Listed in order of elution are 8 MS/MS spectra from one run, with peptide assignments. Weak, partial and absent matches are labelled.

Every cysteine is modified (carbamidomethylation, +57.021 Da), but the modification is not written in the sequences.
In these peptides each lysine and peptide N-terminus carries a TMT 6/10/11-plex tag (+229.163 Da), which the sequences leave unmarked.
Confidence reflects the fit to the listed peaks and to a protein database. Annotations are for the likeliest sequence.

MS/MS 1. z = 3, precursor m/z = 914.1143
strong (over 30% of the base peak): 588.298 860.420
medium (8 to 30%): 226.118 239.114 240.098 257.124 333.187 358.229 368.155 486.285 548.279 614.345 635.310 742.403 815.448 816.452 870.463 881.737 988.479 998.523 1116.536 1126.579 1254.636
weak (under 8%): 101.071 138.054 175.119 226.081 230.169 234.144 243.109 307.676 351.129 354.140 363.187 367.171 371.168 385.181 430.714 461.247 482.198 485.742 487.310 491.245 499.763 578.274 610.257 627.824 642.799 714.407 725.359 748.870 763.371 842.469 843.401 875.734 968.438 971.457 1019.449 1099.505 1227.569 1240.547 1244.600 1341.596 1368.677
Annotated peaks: 175.119 y1 +R; 333.187 y3 +GT; 461.247 y4 +Q; 548.279 y5 +S; 635.310 y6 +S; 763.371 y7 +Q; 860.420 y8 +P; 430.714 y8(2+); 988.479 y9 +Q; 1116.536 y10 +Q; 1244.600 y11 +Q; 358.229 b1 +Q; 486.285 b2 +Q; 614.345 b3 +Q; 742.403 b4 +Q; 870.463 b5 +Q; 998.523 b6 +Q; 1126.579 b7 +Q; 1254.636 b8 +Q; 1368.677 b9 +N; 843.401 y8-NH3; 971.457 y9-NH3; 485.742 y9-H2O(2+); 1099.505 y10-NH3; 1227.569 y11-NH3; 714.407 a4; 842.469 a5; 226.118 internal QP; 243.109 internal QN; 257.124 internal QQ; 371.168 internal QQN; 385.181 internal QQQ; 101.071 immonium Q; 230.169 intact tag
First choice: QQQQQQQQNQQQQPQSSQGTR - confident

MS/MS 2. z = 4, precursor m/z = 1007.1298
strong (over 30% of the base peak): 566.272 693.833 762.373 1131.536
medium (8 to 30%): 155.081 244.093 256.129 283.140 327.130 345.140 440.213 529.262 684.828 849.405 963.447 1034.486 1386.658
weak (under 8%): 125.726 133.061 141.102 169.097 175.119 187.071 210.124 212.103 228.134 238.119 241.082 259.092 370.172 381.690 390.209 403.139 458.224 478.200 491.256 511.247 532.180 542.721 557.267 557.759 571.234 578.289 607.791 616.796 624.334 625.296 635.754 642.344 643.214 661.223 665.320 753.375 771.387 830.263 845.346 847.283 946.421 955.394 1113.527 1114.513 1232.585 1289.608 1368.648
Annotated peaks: 175.119 y1 +R; 955.394 b7; 478.200 b7(2+); 542.721 b8(2+) +E; 571.234 b9(2+) +G; 635.754 b10(2+) +E; 578.289 b4-H2O
First choice: GHDGEDDEGEEEEEEEEEEEEASTEY(+79.97)GHQAHR - tentative or GHDGEDDEGEEEEEEEEEEEEAS(+79.97)TEYGHQAHR - doubtful
The peaks do not settle the modification site.

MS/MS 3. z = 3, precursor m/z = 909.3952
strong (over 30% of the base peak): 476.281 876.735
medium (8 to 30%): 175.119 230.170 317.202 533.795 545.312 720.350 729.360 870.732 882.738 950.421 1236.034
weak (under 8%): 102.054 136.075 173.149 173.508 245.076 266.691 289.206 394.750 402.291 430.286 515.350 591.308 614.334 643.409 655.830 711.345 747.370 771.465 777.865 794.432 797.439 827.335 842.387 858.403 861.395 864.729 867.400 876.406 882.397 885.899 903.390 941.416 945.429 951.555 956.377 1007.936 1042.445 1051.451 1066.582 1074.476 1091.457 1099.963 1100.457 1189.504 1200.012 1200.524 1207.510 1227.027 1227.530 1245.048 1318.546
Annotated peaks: 175.119 y1 +R; 266.691 y2(2+) +K; 394.750 y4(2+) +QQ; 951.555 y5 +Y; 476.281 y5(2+); 1066.582 y6 +D; 533.795 y6(2+); 591.308 y7(2+) +D; 655.830 y8(2+) +E; 720.350 y9(2+) +E; 777.865 y10(2+) +D; 842.387 y11(2+) +E; 885.899 y12(2+) +S; 950.421 y13(2+) +E; 1007.936 y14(2+) +D; 317.202 b1 +S; 430.286 b2 +L; 545.312 b3 +D; 827.335 b5 +S(+79.97)D; 956.377 b6 +E; 515.350 y2-NH3; 643.409 y3-NH3; 771.465 y4-NH3; 711.345 y9-H2O(2+); 941.416 y13-H2O(2+); 1042.445 y15-H3PO4(2+); 1099.963 y16-H3PO4(2+); 614.334 b4-H3PO4; 729.360 b5-H3PO4; 858.403 b6-H3PO4; 945.429 b7-H3PO4; 1074.476 b8-H3PO4; 1189.504 b9-H3PO4; 1318.546 b10-H3PO4; 289.206 a1; 402.291 a2; 876.735 p-H3PO4(3+); 903.390 p-H2O(3+); 245.076 internal DE; 102.054 immonium E; 136.075 immonium Y; 230.170 intact tag; 1100.457 y16-H3PO4(2+) isotope
First choice: SLDS(+79.97)DESEDEEDDYQQKR - confident

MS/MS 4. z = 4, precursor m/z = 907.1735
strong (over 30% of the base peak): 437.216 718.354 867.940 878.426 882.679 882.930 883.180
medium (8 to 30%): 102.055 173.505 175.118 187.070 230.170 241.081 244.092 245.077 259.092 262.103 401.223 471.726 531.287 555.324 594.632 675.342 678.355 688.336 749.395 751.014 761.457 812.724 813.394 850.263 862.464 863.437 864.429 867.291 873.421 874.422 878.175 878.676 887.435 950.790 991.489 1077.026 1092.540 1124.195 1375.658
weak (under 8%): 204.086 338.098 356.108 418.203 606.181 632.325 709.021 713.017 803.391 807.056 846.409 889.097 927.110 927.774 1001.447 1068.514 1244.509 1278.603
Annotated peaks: 175.118 y1 +R; 418.203 y3 +NE; 531.287 y4 +L; 678.355 y5 +F; 749.395 y6 +A; 863.437 y7 +N; 991.489 y8 +Q; 1092.540 y9 +T; 1278.603 y11 +GE; 1375.658 y12 +P; 688.336 y12(2+); 873.421 b6; 437.216 b6(2+); 751.014 b15(3+); 846.409 y7-NH3; 471.726 b7-H3PO4(2+); 1077.026 b15-H3PO4(2+); 882.679 p-H3PO4(4+); 102.055 immonium E; 230.170 intact tag; 874.422 b6 isotope; 882.930 p-H3PO4(4+) isotope; 883.180 p-H3PO4(4+) 2nd isotope
First choice: GERGEDS(+79.97)SEEKHLEEPGETQNAFLNER - fairly confident or GERGEDSS(+79.97)EEKHLEEPGETQNAFLNER - doubtful
The peaks do not settle the modification site.

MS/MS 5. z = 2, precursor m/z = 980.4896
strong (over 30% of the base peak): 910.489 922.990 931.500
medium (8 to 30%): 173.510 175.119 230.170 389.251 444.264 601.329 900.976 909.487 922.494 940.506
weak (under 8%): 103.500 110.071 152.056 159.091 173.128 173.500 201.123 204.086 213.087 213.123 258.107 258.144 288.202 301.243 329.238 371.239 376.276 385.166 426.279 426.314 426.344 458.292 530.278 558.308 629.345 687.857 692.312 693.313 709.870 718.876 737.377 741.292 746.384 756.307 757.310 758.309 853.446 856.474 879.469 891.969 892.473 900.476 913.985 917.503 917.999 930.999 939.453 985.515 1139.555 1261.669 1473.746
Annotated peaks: 175.119 y1 +R; 288.202 y2 +L; 389.251 y3 +T; 601.329 y5 +PD; 329.238 b1 +V; 444.264 b2 +D; 558.308 b3 +N; 371.239 y3-H2O; 709.870 y12-H3PO4(2+); 1261.669 b9-H3PO4; 1473.746 b11-H3PO4; 737.377 b11-H3PO4(2+); 301.243 a1; 931.500 p-H3PO4(2+); 213.087 internal PD; 230.170 intact tag
First choice: VDNLTYRTS(+79.97)PDTLR - fairly confident or VDNLT(+79.97)YRTSPDTLR - doubtful
The peaks do not settle the modification site.

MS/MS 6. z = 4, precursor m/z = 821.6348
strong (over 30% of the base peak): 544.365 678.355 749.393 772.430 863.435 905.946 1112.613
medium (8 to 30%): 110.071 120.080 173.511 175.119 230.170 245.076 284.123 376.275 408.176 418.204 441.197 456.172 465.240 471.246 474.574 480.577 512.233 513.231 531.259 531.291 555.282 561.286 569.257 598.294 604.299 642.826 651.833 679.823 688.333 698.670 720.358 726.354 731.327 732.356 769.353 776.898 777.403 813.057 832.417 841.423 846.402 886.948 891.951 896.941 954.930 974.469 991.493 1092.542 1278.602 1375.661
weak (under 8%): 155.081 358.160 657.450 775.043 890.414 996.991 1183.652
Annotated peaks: 175.119 y1 +R; 418.204 y3 +NE; 531.291 y4 +L; 678.355 y5 +F; 749.393 y6 +A; 863.435 y7 +N; 991.493 y8 +Q; 1092.542 y9 +T; 1278.602 y11 +GE; 1375.661 y12 +P; 688.333 y12(2+); 531.259 b3 +GED; 769.353 b9(2+); 513.231 b9(3+); 890.414 b11(2+) +LE; 954.930 b12(2+) +E; 731.327 b15(3+) +PGE; 846.402 y7-NH3; 974.469 y8-NH3; 679.823 y12-NH3(2+); 651.833 b8-H3PO4(2+); 720.358 b9-H3PO4(2+); 776.898 b10-H3PO4(2+); 841.423 b11-H3PO4(2+); 905.946 b12-H3PO4(2+); 155.081 internal PG; 245.076 internal ED; 284.123 internal EPG; 110.071 immonium H; 120.080 immonium F; 230.170 intact tag; 777.403 b10-H3PO4(2+) isotope
First choice: GEDS(+79.97)SEEKHLEEPGETQNAFLNER - tentative or GEDSS(+79.97)EEKHLEEPGETQNAFLNER - tentative
The peaks do not settle the modification site.

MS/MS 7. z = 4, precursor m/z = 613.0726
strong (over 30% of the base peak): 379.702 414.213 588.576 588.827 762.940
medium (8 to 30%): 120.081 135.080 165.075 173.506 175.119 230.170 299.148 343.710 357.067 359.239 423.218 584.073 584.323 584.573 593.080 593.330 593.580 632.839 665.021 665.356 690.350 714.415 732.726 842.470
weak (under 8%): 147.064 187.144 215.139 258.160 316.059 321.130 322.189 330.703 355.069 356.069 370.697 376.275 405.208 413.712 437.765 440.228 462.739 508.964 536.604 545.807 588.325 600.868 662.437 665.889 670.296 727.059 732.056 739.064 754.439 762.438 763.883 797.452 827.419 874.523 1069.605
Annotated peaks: 175.119 y1 +R; 359.239 y3 +AI; 842.470 y8; 665.889 y10(2+) +MK; 714.415 y11(2+) +P; 762.940 y12(2+) +P; 508.964 y12(3+); 258.160 b2(2+) +RE; 322.189 b3(2+) +Q; 379.702 b4(2+) +D; 536.604 b9(3+); 797.452 y13-H3PO4(2+); 370.697 b4-H2O(2+); 827.419 b5-H3PO4; 414.213 b5-H3PO4(2+); 462.739 b6-H3PO4(2+); 588.576 p-H3PO4(4+); 230.170 intact tag; 588.827 p-H3PO4(4+) isotope
First choice: REQDS(+79.97)PPMKPSALDAIR - confident

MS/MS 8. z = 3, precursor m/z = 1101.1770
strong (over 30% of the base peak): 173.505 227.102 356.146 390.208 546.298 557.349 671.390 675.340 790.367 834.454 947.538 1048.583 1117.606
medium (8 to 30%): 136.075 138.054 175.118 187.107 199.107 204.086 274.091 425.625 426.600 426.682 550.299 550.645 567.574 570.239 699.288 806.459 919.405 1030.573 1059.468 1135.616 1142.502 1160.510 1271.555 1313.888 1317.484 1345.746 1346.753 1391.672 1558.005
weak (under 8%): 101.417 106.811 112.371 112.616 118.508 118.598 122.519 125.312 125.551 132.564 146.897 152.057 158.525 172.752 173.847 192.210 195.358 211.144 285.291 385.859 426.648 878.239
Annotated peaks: 175.118 y1 +R; 390.208 y3 +SQ; 546.298 y5 +GV; 675.340 y6 +E; 790.367 y7 +D; 919.405 y8 +E; 557.349 b3 +VLD; 671.390 b4 +N; 834.454 b5 +Y; 947.538 b6 +L; 1048.583 b7 +T; 1135.616 b8 +S; 1345.746 b10 +PL; 1059.468 y10-H3PO4; 1160.510 y11-H3PO4; 1030.573 b7-H2O; 1117.606 b8-H2O; 806.459 a5; 187.107 internal VS; 199.107 internal PE-CO; 211.144 internal PL; 227.102 internal PE; 356.146 internal PEE; 570.239 internal PEEVD; 136.075 immonium Y; 1346.753 b10 isotope
First choice: VLDNYLTSPLPEEVDETS(+79.97)AEDEGVSQR - fairly confident or VLDNYLTSPLPEEVDET(+79.97)SAEDEGVSQR - doubtful
The peaks do not settle the modification site.

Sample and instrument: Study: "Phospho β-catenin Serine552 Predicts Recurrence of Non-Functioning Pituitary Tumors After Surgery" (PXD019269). The biological material was derived from Homo sapiens. Digestion protease: trypsin. The mass spectrometer used was LTQ Orbitrap, with HCD as the fragmentation method.